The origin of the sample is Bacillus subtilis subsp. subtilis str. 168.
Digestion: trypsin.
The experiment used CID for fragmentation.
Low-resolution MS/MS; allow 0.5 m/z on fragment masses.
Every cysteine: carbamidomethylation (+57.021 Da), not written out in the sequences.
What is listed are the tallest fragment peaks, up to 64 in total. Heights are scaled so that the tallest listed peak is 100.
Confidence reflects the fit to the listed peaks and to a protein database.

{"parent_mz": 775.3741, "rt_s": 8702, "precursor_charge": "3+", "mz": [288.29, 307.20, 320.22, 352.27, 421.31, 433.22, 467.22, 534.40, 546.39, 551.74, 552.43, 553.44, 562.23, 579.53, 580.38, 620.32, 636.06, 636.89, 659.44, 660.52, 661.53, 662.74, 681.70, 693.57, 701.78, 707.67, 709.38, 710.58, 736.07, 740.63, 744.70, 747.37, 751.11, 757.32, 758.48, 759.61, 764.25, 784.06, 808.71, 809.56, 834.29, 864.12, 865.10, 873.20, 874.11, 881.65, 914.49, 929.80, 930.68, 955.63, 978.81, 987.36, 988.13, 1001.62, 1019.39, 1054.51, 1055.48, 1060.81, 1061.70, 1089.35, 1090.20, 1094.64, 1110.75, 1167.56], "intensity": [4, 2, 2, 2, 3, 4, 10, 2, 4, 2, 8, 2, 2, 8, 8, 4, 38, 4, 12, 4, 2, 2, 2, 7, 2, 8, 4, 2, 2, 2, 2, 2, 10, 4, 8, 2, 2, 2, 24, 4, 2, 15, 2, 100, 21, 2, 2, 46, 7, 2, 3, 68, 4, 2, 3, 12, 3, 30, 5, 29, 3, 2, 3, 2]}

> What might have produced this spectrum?
FGFDIEDDDIRNEVLEELR - 99%

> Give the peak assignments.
{"873.20": "y14²⁺", "987.36": "y16²⁺", "929.80": "y15²⁺", "636.06": "y10²⁺", "1060.81": "y17²⁺", "1089.35": "y18²⁺", "808.71": "y13²⁺", "864.12": "y14-H2O²⁺", "1054.51": "b9", "659.44": "y5", "751.11": "y12²⁺", "467.22": "b4", "579.53": "y9²⁺", "707.67": "y17³⁺", "758.48": "y6", "693.57": "y11²⁺", "546.39": "y4", "660.52": "y5 isotope", "709.38": "b6", "288.29": "y2", "1055.48": "b9 isotope", "1167.56": "b10", "352.27": "b3", "1001.62": "y8", "710.58": "b6 isotope", "759.61": "y6 isotope"}

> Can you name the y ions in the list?
y2, y4, y5, y6, y8, y9, y10, y11, y12, y13, y14, y15, y16, y17 and y18.

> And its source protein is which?
5-amino-6-(5-phospho-D-ribitylamino)uracil phosphatase YcsE (ycsE, P42962), residues 135 to 153.